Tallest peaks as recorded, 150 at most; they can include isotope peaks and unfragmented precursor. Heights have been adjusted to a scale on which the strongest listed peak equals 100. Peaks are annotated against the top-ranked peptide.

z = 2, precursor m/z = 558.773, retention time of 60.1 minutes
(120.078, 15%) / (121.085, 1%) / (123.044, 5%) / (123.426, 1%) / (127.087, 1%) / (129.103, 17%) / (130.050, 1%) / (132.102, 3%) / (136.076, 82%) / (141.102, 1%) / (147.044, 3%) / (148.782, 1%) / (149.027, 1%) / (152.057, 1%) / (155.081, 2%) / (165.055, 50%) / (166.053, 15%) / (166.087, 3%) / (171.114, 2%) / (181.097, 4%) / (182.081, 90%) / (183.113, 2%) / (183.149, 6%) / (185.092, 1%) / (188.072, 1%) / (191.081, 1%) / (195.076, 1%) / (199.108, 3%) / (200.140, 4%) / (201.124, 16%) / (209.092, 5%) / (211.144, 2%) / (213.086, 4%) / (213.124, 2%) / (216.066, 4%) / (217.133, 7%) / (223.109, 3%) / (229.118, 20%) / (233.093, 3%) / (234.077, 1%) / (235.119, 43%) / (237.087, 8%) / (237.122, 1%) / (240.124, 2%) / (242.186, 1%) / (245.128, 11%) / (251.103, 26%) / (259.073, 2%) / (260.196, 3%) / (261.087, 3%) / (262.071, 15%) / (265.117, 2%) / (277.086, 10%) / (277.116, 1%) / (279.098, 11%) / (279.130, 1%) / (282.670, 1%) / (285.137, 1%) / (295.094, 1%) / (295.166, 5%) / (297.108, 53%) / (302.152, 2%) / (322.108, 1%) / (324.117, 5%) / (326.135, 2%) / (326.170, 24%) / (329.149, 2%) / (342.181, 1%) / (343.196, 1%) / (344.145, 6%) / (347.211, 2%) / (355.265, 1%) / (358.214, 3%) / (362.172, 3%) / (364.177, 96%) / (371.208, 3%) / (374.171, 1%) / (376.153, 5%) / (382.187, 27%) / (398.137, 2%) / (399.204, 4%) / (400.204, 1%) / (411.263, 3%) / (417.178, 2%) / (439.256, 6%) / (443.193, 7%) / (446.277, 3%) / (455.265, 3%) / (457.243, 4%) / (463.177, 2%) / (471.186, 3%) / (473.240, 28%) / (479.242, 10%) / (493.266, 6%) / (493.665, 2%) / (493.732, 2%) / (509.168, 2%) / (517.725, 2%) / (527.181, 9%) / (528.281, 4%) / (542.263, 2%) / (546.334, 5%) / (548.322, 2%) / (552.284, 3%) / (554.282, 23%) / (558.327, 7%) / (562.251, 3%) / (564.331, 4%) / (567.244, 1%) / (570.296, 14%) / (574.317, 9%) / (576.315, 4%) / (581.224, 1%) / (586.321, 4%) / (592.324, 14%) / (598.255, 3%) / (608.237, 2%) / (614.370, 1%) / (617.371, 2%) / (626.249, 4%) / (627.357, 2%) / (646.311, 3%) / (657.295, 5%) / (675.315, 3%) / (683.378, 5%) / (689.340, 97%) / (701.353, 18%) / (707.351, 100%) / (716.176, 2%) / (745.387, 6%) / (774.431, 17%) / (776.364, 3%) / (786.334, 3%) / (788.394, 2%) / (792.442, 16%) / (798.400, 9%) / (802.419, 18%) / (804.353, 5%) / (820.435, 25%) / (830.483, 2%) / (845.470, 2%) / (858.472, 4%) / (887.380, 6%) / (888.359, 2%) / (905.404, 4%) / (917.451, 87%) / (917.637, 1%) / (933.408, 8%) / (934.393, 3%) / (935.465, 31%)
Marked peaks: y1 at 182.081; y2 at 297.108; b2 at 235.119; b3 at 382.187; b4 at 479.242; b4(2+) at 240.124; b5 at 592.324; b6 at 707.351; b7 at 820.435; b8 at 935.465; y2-H2O at 279.098; b3-H2O at 364.177; b5-H2O at 574.317; b6-H2O at 689.340; b7-H2O at 802.419; b8-H2O at 917.451; a5 at 564.331; a7 at 792.442; int(PI-CO) at 183.149; int(ID-CO) at 201.124; int(PI) at 211.144; int(PF-CO) at 217.133; int(ID) at 229.118; int(PF) at 245.128; int(PID) at 326.170; int(PFP) at 342.181; int(DID) at 344.145; int(FPI) at 358.214; int(PIDI) at 439.256; int(PFPI) at 455.265; int(FPID) at 473.240; int(PIDID) at 554.282; int(PFPID) at 570.296; int(PFPIDI) at 683.378; imm Y at 136.076
Candidate: HPFPIDIDY
Match probability: 0.99
Modified residues: none
Formula: C54H73N11O15
Backbone bonds with an ion: 7 of 8
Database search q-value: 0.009
Protein match: Regulator of nonsense transcripts 2 (UPF2, Q9HAU5)
Order not fixed by the main ion series: H1-P2
Likely interfering peptide: SYM[+15.9949]EVPTYL (2+, m/z 559.76): y1 at 132.102; b2 at 251.103; y2 at 295.166; b3 at 398.137; y4 at 493.266; b4 at 527.181; b5 at 626.249

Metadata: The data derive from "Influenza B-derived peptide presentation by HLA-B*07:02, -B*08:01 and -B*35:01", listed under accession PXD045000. Organism(s): Homo sapiens. The study identifies influenza B virus peptides presented by HLA-B*07:02, -B*08:01 and -B*35:01, using C1R B-lymphoblastoid cells transfected with each allele, infected with influenza B or left uninfected, and profiling HLA class I immunopeptidomes. This deposit holds the uninfected C1R.B*07:02 and C1R.B*35:01 samples, each split into 9 peptide fraction pools. Conditions of this sample: strain: C1R.B*35:01; material: B-lymphoblastoid cells; genotype: transfected with HLA-B*35:01; treatment: uninfected; extract: HLA class I peptides immunopurified with W6/32 antibody; fraction: pool 6. No enzymatic digestion preceded the measurement of these peptides. Acquired on Q Exactive.